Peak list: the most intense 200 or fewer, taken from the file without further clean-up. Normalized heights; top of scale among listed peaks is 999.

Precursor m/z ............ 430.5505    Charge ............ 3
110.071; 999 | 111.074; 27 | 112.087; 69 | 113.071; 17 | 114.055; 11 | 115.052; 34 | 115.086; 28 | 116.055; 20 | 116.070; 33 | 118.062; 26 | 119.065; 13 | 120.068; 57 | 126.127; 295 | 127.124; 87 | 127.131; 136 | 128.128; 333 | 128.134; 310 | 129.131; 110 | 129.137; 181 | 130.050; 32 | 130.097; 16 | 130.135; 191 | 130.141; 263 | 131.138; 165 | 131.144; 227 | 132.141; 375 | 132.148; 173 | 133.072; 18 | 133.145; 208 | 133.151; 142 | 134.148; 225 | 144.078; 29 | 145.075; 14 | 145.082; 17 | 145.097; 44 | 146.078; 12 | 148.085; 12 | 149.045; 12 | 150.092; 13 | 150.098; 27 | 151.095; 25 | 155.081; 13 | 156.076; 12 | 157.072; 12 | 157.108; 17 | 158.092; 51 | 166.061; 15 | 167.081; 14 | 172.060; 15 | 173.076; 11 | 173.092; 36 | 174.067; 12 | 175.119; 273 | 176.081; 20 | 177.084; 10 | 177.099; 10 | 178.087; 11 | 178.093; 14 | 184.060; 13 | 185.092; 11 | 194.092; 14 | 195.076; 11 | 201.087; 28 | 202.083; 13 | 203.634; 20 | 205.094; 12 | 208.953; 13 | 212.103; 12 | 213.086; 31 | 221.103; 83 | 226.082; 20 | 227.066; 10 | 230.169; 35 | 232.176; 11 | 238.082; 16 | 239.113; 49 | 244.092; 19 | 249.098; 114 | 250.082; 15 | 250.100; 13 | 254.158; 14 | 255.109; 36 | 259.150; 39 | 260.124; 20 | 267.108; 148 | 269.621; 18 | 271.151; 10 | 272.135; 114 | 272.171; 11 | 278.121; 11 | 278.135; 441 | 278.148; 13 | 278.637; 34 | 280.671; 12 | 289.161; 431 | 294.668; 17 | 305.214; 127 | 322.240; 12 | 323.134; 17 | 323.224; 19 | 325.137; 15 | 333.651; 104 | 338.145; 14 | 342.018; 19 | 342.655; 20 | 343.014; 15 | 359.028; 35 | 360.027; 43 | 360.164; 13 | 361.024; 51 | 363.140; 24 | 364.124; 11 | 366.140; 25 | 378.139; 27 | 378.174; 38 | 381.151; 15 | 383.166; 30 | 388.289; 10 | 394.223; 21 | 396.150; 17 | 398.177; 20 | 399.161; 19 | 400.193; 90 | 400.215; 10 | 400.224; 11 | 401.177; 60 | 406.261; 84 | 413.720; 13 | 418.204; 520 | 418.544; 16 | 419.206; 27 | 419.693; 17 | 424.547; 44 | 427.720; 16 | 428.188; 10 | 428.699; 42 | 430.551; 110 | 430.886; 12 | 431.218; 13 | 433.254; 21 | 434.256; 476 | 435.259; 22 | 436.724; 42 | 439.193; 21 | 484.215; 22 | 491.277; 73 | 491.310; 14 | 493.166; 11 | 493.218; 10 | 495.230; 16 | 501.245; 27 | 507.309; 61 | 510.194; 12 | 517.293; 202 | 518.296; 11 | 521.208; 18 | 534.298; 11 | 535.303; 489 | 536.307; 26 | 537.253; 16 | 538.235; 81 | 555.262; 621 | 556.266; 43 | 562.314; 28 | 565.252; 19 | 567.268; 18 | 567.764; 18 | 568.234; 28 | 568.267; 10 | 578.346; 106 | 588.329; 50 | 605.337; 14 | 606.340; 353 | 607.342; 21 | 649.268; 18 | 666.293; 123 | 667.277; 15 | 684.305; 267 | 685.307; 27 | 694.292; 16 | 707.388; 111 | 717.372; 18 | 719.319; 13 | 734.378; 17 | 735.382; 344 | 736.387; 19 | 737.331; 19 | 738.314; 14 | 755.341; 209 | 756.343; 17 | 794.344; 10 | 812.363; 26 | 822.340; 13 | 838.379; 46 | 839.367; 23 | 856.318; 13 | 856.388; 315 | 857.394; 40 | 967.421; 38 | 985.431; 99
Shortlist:
  (tmtpro)-ETAEHENR [firm]
Modified residues: a TMTpro tag on the N-terminus
Elemental formula: C46[13C]7H85N15[15N]2O20
Calculated monoisotopic mass: 1288.6332 Da
Share of listed intensity explained: 85%
Backbone bonds with an ion: 7 of 7
Source protein: Equilibrative nucleobase transporter 1 (SLC43A3, Q8NBI5)
Position in protein: 237-244
Species: Homo sapiens
Observed mass: 1288.630 Da
Order taken from the database: none
Peak annotations: 110.071 Imm-H, 111.074 Imm-H 13C, 112.087 Imm-R-NH3, 126.127 tag reporter, 127.124 tag reporter, 127.131 tag reporter, 128.128 tag reporter, 128.134 tag reporter, 129.131 tag reporter, 129.137 tag reporter, 130.135 tag reporter, 130.141 tag reporter, 131.138 tag reporter, 131.144 tag reporter, 132.141 tag reporter, 132.148 tag reporter, 133.145 tag reporter, 133.151 tag reporter, 134.148 tag reporter, 145.097 internal TA-CO, 155.081 internal TA-H2O, 157.108 y1-H2O+, 158.092 y1-NH3+, 173.092 internal TA, 175.119 y1+, 201.087 internal AE, 226.082 internal EN-H2O, 239.113 internal EH-CO, 244.092 internal EN, 249.098 internal EH-H2O, 250.100 internal EH-H2O 13C, 267.108 internal EH, 269.621 y4-NH3++, 271.151 y2-H2O+, 272.135 y2-NH3+, 278.135 y4++, 278.637 y4++ 13C, 289.161 y2+, 305.214 whole tag, 333.651 y5-H2O++, 338.145 internal AEH, 342.655 y5++, 363.140 internal HEN-H2O, 378.139 internal EHE-H2O, 378.174 y6++, 381.151 internal HEN, 396.150 internal EHE, 400.193 y3-H2O+, 401.177 y3-NH3+, 406.261 a1+, 418.204 y3+, 419.206 y3+ 13C, 419.693 y7-H2O++, 424.547 prec-H2O+++, 427.720 b5-H2O++, 428.699 y7++, 430.551 prec+++, 430.886 prec+++ 13C, 431.218 prec+++ 13C2, 434.256 b1+, 435.259 b1+ 13C, 436.724 b5++, 439.193 internal TAEH, 501.245 b6++, 507.309 a2+, 510.194 internal EHEN, 517.293 b2-H2O+, 518.296 b2-H2O+ 13C, 535.303 b2+, 536.307 b2+ 13C, 537.253 y4-H2O+, 538.235 y4-NH3+, 555.262 y4+, 556.266 y4+ 13C, 578.346 a3+, 588.329 b3-H2O+, 606.340 b3+, 607.342 b3+ 13C, 666.293 y5-H2O+, 667.277 y5-NH3+, 684.305 y5+, 685.307 y5+ 13C, 707.388 a4+, 717.372 b4-H2O+, 735.382 b4+, 736.387 b4+ 13C, 737.331 y6-H2O+, 738.314 y6-NH3+, 755.341 y6+, 756.343 y6+ 13C, 838.379 y7-H2O+, 839.367 y7-NH3+, 856.388 y7+, 857.394 y7+ 13C

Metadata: organism=Homo sapiens. Proteins were cut into peptides with trypsin. Instrument = Orbitrap Exploris 480; fragmentation = HCD.